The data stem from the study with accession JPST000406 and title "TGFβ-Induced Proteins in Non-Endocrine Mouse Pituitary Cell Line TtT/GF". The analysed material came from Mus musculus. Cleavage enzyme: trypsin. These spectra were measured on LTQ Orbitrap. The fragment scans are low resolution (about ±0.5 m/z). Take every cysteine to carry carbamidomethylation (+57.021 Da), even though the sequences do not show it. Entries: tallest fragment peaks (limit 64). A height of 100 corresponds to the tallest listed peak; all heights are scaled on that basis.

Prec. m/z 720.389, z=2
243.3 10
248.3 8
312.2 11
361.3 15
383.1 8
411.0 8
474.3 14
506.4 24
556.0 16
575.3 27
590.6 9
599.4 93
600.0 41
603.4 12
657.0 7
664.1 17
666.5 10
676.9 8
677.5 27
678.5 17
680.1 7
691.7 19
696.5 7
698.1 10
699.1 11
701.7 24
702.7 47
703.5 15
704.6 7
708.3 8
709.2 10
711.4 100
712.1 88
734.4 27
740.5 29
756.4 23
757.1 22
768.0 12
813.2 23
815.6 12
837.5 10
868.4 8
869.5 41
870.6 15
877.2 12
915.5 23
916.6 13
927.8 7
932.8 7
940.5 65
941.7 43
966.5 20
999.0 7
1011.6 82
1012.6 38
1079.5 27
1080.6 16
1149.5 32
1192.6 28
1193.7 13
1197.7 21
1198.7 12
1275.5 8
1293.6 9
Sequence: LESVAAEHEILTK
Reliability: 99%
Calculated mass: 1438.7668 Da | Intensity explained: 55% | Source protein: Protein CIP2A (Cip2a, Q8BWY9) | Location: 719-731 | Protein's organism: Mus musculus | Order taken from the database: none
Identified fragments: b2 = 243.3; y2 = 248.3; b3-H2O = 312.2; y3 = 361.3; y4 = 474.3; y9++ = 506.4; y10++ = 556.0; y11++ = 599.4; y5 = 603.4; y12++ = 664.1; parent-H2O++ = 711.4; y6 = 740.5; b8 = 837.5; y7 = 869.5; y7 isotope = 870.6; y8 = 940.5; y8 isotope = 941.7; b9 = 966.5; y9 = 1011.6; y9 isotope = 1012.6; b10 = 1079.5; b10 isotope = 1080.6; b11 = 1192.6; b11 isotope = 1193.7; y11 = 1197.7; y11 isotope = 1198.7; b12 = 1293.6